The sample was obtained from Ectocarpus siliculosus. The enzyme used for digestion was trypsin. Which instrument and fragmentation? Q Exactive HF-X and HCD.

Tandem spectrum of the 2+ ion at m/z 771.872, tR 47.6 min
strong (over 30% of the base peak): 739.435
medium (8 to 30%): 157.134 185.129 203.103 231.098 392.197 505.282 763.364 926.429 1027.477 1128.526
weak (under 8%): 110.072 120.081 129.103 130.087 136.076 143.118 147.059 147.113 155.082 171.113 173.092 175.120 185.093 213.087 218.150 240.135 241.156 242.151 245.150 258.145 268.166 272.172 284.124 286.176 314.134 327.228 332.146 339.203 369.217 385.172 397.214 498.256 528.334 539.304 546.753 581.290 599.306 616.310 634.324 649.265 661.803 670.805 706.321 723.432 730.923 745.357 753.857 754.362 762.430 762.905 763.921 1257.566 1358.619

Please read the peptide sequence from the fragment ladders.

Precursor m/z 771.872, charge 2+, neutral mass 1541.729 Da.

y ladder from the C-terminus, baseline water + proton = 19.018:
y1 147.113: +128.095 = K
y2 218.150: +71.037 = A
y? 392.197: +174.047 = tentatively S + S
y? 505.282: +113.085 = L/I
y? 634.324: +129.042 = E
y? 763.364: +129.040 = E
y? 926.429: +163.065 = Y
y? 1027.477: +101.048 = T
y? 1128.526: +101.049 = T
y? 1257.566: +129.040 = E
y? 1358.619: +101.053 = T
From the final y ion to the full peptide (MH+): 184.12 = a gap (could be A + L/I, in either order)

b fragments, read from the N-terminus, starting with one proton (1.007):
b2 185.129: +184.122 = a gap (could be A + L/I, in either order)
b3 286.176: +101.047 = T

Partial sequence: <gap 184.122>TETTYEEL<gap 174.047>AK. L is written for L/I.

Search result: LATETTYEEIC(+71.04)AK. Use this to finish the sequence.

The gap of 184.122 is LA, calculated 184.121.
The gap of 174.047 is C(+71.04), calculated 174.046.
Its calculated mass is 1541.728 Da, and the precursor gives 1541.729.

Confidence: 90%
Labelled peaks:
392.197	y3
185.129	b2
1128.526	y9
157.134	a2
926.429	y7
1027.477	y8
763.364	y6
231.098	int. TE
203.103	int. TT
505.282	y4
286.176	b3
634.324	y5
268.166	b3-H2O
129.103	y1-H2O
147.113	y1
218.150	y2
1257.566	y10
136.076	Y immonium
1358.619	y11
670.805	y11-H2O^2
314.134	int. TET-H2O
213.087	int. TE-H2O
173.092	int. AT
332.146	int. TET
130.087	y1-NH3
498.256	b5-H2O
185.093	int. TT-H2O
706.321	y12-H2O^2
155.082	int. AT-H2O
745.357	y6-H2O
599.306	b6-H2O
616.310	y5-H2O